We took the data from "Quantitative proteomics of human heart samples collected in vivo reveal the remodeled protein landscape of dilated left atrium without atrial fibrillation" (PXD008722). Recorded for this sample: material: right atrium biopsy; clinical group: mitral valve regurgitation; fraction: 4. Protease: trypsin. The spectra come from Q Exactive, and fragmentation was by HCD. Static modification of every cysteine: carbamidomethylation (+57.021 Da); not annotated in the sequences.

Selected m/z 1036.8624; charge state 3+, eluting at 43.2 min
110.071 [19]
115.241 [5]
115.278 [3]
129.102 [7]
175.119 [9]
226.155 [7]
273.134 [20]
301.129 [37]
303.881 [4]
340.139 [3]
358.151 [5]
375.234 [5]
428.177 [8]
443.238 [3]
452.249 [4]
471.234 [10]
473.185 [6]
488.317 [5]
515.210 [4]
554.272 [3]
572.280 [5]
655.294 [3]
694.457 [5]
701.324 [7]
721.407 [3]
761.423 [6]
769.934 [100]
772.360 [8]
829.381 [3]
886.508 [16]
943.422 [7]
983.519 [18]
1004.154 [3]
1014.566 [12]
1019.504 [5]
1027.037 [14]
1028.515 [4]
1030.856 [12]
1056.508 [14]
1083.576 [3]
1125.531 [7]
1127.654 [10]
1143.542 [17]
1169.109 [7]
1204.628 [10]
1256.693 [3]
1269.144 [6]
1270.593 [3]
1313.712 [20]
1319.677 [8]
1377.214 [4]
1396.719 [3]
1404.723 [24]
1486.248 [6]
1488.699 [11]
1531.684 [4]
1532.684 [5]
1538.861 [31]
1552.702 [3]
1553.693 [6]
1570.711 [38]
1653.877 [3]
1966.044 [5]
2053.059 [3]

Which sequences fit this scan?
HYGLTEAGNISPSQDPKGELQGQNVLTVR, 99%

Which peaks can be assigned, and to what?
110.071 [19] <immonium H>
115.241 [5] <unassigned>
115.278 [3] <unassigned>
129.102 [7] <unassigned>
175.119 [9] <y1>
226.155 [7] <internal PK>
273.134 [20] <a2>
301.129 [37] <b2>
303.881 [4] <unassigned>
340.139 [3] <b3-H2O>
358.151 [5] <b3>
375.234 [5] <y3>
428.177 [8] <internal PSQD>
443.238 [3] <a4>
452.249 [4] <unassigned>
471.234 [10] <b4>
473.185 [6] <unassigned>
488.317 [5] <y4>
515.210 [4] <unassigned>
554.272 [3] <b5-H2O>
572.280 [5] <b5>
655.294 [3] <unassigned>
694.457 [5] <unassigned>
701.324 [7] <b6>
721.407 [3] <y13²⁺>
761.423 [6] <y14-NH3²⁺>
769.934 [100] <y14²⁺>
772.360 [8] <b7>
829.381 [3] <b8>
886.508 [16] <y8>
943.422 [7] <b9>
983.519 [18] <y18²⁺>
1004.154 [3] <unassigned>
1014.566 [12] <y9>
1019.504 [5] <unassigned>
1027.037 [14] <y19²⁺>
1028.515 [4] <a10>
1030.856 [12] <parent-H2O³⁺>
1056.508 [14] <b10>
1083.576 [3] <y20²⁺>
1125.531 [7] <b11-H2O>
1127.654 [10] <y10>
1143.542 [17] <b11>
1169.109 [7] <y22²⁺>
1204.628 [10] <y23²⁺>
1256.693 [3] <y11>
1269.144 [6] <y24²⁺>
1270.593 [3] <unassigned>
1313.712 [20] <y12>
1319.677 [8] <y25²⁺>
1377.214 [4] <unassigned>
1396.719 [3] <unassigned>
1404.723 [24] <y27²⁺>
1486.248 [6] <y28²⁺>
1488.699 [11] <unassigned>
1531.684 [4] <unassigned>
1532.684 [5] <unassigned>
1538.861 [31] <y14>
1552.702 [3] <b15-H2O>
1553.693 [6] <b15-NH3>
1570.711 [38] <b15>
1653.877 [3] <y15>
1966.044 [5] <y18>
2053.059 [3] <y19>

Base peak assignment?
At m/z 769.934 the ion is y14²⁺, which denotes the last 14 residues (PKGELQGQNVLTVR), charge 2+.

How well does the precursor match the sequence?
A theoretical m/z of 1036.8618 puts the error at +0.6 ppm.

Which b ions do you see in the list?
b2, b3, b4, b5, b6, b7, b8, b9, b10, b11 and b15.

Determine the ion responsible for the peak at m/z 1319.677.
m/z 1319.677 is identified as y25²⁺, representing the last 25 residues (TEAGNISPSQDPKGELQGQNVLTVR), charge 2+.